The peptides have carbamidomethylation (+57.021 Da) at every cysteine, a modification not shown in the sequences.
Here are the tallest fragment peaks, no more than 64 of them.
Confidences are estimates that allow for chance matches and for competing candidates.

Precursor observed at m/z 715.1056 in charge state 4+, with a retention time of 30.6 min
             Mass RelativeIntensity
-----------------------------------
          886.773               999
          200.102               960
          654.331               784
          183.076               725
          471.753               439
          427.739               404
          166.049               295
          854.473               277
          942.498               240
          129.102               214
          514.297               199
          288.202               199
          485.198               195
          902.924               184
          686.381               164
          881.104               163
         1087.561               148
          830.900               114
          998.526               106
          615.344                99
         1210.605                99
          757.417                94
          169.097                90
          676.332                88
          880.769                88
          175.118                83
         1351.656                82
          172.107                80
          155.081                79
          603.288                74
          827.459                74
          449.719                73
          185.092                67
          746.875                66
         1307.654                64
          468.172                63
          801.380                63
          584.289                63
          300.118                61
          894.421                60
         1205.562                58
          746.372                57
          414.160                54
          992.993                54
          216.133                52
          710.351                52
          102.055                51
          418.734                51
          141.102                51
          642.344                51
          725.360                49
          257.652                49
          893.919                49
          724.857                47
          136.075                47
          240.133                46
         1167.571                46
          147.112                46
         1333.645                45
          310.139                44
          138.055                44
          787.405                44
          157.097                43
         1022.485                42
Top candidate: AQPSDNAPAKGNKSPSPPDGSPAATPEIR 90%
Mods: none | Calculated mass: 2856.4002 Da | Intensity explained: 68% | Source protein: Myc box-dependent-interacting protein 1 (BIN1, O00499) | Protein positions: 283-311 | Observed mass: 2856.393 Da
Labelled peaks: 175.118 (y1 +R); 288.202 (y2 +I); 514.297 (y4 +PE); 257.652 (y4++); 615.344 (y5 +T); 686.381 (y6 +A); 757.417 (y7 +A); 854.473 (y8 +P); 427.739 (y8++); 998.526 (y10 +GS); 1210.605 (y12 +PD); 1307.654 (y13 +P); 654.331 (y13++); 746.372 (y15++ +PS); 1087.561 (y22++); 886.773 (y27+++); 200.102 (b2 +AQ); 418.734 (y8-H2O++); 183.076 (b2-NH3); 1333.645 (b28-NH3++); 172.107 (a2); 141.102 (int(AP-CO)); 157.097 (int(PS-CO)); 169.097 (int(AP)); 185.092 (int(PS)); 216.133 (int(KS)); 240.133 (int(APA)); 300.118 (int(PSD)); 310.139 (int(PPD)); 414.160 (int(PSDN)); 485.198 (int(PSDNA)); 102.055 (immonium E); 746.875 (y15++ iso1)

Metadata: Biological source: Homo sapiens. Sample details: method: strong cation exchange fractionation; extract: strong cation exchange peptide fraction; fraction: SCX fraction 4. The protein sample was treated with trypsin for digestion. Ions fragmented via HCD.